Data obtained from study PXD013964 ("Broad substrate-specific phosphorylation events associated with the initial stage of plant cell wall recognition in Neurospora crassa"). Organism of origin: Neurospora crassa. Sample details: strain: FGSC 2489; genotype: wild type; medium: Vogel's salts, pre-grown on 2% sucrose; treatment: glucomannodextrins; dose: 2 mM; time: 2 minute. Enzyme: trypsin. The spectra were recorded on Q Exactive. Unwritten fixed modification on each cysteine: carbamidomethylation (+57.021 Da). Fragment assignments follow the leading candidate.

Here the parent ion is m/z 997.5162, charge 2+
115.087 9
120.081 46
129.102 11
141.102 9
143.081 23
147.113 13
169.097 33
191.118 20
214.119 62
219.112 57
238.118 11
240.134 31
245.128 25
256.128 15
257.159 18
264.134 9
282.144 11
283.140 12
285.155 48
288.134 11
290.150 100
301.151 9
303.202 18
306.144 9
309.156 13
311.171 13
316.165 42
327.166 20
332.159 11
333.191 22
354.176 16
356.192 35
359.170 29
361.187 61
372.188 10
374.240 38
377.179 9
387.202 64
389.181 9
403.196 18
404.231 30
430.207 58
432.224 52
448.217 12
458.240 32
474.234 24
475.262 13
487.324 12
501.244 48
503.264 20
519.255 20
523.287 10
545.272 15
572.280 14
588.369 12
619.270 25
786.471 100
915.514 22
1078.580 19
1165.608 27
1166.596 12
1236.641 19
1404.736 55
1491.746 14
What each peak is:
- 147.113: y1 +K
- 303.202: y3 +GV
- 374.240: y4 +A
- 487.324: y5 +I
- 588.369: y6 +T
- 786.471: y8 +PT
- 915.514: y9 +E
- 1078.580: y10 +Y
- 1165.608: y11 +S
- 1236.641: y12 +A
- 1404.736: y14 +PA
- 219.112: b2 +FA
- 290.150: b3 +A
- 361.187: b4 +A
- 432.224: b5 +A
- 503.264: b6 +A
- 129.102: y1-H2O
- 572.280: b7-H2O
- 191.118: a2
- 333.191: a4
- 404.231: a5
- 115.087: internal AA-CO
- 141.102: internal PA-CO
- 143.081: internal AA
- 169.097: internal PA
- 214.119: internal AAA
- 238.118: internal ASP-H2O
- 240.134: internal PAA
- 256.128: internal ASP
- 285.155: internal AAAA
- 301.151: internal AAAS
- 327.166: internal AASP
- 619.270: internal PAASYE
- 120.081: imm F
First choice: FAAAAASPAASYEPTTIAGVK
Reliability: high, 99%
Runners-up: none found
Molecular formula: C90H140N22O29
Monoisotopic mass: 1993.0157 Da
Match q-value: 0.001
Protein: Cytochrome b-c1 complex subunit 2, mitochondrial (ucr-1, O60044)
Location: 28-48
Taxon: Neurospora crassa
Precursor neutral mass: 1993.018 Da